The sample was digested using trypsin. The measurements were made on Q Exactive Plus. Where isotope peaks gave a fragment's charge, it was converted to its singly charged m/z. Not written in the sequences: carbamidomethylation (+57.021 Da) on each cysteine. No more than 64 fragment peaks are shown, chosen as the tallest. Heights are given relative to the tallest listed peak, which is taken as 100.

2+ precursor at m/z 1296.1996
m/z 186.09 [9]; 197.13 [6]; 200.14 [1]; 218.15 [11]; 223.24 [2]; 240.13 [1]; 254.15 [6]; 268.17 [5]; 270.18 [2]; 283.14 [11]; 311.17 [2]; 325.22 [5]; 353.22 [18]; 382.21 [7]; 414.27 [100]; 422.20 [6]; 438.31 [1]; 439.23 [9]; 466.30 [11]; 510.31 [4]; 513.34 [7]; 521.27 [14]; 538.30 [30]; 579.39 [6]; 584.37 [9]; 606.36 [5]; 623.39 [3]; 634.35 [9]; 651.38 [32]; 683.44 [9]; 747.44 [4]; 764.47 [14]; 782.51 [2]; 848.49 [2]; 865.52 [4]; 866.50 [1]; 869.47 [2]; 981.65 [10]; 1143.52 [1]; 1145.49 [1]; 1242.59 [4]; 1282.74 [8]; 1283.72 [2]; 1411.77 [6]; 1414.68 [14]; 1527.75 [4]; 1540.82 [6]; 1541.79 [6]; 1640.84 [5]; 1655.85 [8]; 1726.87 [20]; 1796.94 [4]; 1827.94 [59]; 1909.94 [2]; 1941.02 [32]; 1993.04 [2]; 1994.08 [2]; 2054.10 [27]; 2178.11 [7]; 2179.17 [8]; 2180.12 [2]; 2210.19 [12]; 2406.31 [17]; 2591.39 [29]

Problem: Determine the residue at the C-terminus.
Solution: That is lysine (K).

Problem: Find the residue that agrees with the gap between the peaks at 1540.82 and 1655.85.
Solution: Observed 115.03, residue mass 115.03, matched to aspartate (D).

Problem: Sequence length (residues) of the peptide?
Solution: The peptide is 26 residues long.

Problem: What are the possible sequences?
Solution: {"ANPVGVLITADEEGEDAKVVAVPVAK": "near certain, 99%"}

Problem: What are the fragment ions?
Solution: b2 186.09; int. PV 197.13; y2-H2O 200.14; y2 218.15; int. PVG 254.15; int. AVP 268.17; int. GVL 270.18; b3 283.14; int. NPV 311.17; int. PVGV 353.22; b4 382.21; y4 414.27; b5-NH3 422.20; b5 439.23; int. PVGVL 466.30; a6 510.31; y5 513.34; b6-NH3 521.27; b6 538.30; int. PVGVLI 579.39; y6 584.37; a7 623.39; b7-NH3 634.35; b7 651.38; y7 683.44; b8-NH3 747.44; b8 764.47; y8 782.51; b9-NH3 848.49; b9 865.52; y10 981.65; y13 1282.74; y14 1411.77; y15 1540.82; y16 1655.85; y17 1726.87; y18 1827.94; y19 1941.02; y20 2054.10; b22 2178.11; y22 2210.19; y24 2406.31; p 2591.39

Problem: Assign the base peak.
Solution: The peak at m/z 414.27 is the ion y4, which here means the last 4 residues (PVAK), charge 1+.